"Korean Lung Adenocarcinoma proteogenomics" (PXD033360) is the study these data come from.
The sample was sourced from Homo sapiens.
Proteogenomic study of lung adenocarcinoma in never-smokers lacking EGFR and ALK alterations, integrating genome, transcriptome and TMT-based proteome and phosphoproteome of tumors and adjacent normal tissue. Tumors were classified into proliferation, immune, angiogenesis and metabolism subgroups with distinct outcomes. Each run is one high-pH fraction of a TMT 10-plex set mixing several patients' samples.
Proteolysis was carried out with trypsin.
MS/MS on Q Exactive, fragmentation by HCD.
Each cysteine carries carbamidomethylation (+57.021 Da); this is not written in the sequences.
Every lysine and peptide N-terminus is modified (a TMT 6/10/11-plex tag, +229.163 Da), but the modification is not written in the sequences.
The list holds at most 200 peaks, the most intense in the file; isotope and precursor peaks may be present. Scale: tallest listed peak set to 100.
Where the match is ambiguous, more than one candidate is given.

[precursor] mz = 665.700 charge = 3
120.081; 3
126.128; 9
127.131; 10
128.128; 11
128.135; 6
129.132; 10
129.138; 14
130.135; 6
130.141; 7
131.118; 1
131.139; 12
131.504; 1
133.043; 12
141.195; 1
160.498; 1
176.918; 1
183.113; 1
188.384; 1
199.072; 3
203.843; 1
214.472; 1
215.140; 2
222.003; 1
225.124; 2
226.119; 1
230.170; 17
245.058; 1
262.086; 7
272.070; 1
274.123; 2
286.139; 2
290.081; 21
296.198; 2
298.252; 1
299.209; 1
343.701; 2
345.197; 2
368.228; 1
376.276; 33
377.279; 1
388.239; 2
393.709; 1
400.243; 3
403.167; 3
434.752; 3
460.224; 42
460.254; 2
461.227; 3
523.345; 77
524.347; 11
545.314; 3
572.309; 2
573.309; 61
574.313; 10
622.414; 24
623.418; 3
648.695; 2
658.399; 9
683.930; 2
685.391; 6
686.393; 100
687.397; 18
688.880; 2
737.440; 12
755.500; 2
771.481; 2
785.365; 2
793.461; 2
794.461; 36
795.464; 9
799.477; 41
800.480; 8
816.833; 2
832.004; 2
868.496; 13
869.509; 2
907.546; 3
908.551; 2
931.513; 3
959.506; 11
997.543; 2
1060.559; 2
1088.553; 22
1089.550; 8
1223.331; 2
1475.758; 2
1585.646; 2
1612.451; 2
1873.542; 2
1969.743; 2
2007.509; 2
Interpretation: DDIIICEIGDVFK [near certain, 99%]
Theoretical neutral mass: 1994.0800 Da
Backbone bonds with an ion: 12 of 12
Protein's organism: Homo sapiens
Precursor neutral mass: 1994.078 Da
Residues whose order the peaks leave open: none
Peak assignments: 376.276 y1, 523.345 y2, 622.414 y3, 737.440 y4, 794.461 y5, 907.546 y6, 345.197 b1, 460.224 b2, 573.309 b3, 686.393 b4, 799.477 b5, 959.506 b6, 1088.553 b7, 545.314 a3, 658.399 a4, 771.481 a5, 931.513 a6, 1060.559 a7, 262.086 CE-CO internal, 272.070 CE-H2O internal, 274.123 IC internal, 286.139 IGD internal, 290.081 CE internal, 403.167 ICE internal, 120.081 F immonium, 133.043 C(cam) immonium, 230.170 tag ion, 126.128 tag reporter, 127.131 tag reporter, 128.128 tag reporter, 128.135 tag reporter, 129.132 tag reporter, 129.138 tag reporter, 130.135 tag reporter, 130.141 tag reporter, 131.139 tag reporter, 377.279 y1 M+1, 461.227 b2 M+1, 524.347 y2 M+1, 574.313 b3 M+1, 623.418 y3 M+1, 687.397 b4 M+1, 795.464 y5 M+1, 800.480 b5 M+1, 908.551 y6 M+1, 1089.550 b7 M+1